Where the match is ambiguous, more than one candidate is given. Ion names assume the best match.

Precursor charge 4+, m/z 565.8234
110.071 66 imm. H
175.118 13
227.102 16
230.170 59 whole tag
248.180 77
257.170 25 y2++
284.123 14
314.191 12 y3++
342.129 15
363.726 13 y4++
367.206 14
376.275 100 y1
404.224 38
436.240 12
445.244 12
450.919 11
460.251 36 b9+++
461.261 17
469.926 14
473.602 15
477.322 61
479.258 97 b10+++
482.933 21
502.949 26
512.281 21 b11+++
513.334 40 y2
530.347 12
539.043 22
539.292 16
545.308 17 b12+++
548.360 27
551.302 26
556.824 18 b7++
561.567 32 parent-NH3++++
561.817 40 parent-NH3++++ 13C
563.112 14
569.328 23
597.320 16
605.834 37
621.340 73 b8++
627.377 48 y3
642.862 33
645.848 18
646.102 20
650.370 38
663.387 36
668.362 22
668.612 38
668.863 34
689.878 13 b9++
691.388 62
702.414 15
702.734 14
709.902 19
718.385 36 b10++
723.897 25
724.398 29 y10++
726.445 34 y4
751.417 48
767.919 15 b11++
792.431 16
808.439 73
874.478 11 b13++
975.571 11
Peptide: [TMT6plex]-RIEQGIWEHGVVNHK[TMT6plex] (confidence 99%)
Modified residues: a TMT 6/10/11-plex tag on the N-terminus and a TMT 6/10/11-plex tag on K15
Mass error: +0.1 ppm
Intensity explained: 43%
Bond coverage: 9 of 14
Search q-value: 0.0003
Protein: DUF1237 domain-containing protein (CTHT_0034030, G0S635)
Protein positions: 381-395
Measured neutral mass: 2259.264 Da

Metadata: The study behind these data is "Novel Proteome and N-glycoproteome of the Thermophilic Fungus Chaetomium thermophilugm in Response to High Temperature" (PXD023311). Source species: Thermochaetoides thermophila. Sample details: strain: CGMCC 3.17990; material: mycelium; medium: CCM medium; time: 3 days growth; temperature: 30, 50 and 55 °C mixed in one TMT set; fraction: 11. For digestion, trypsin was used. Run on Q Exactive Plus, fragmented with HCD.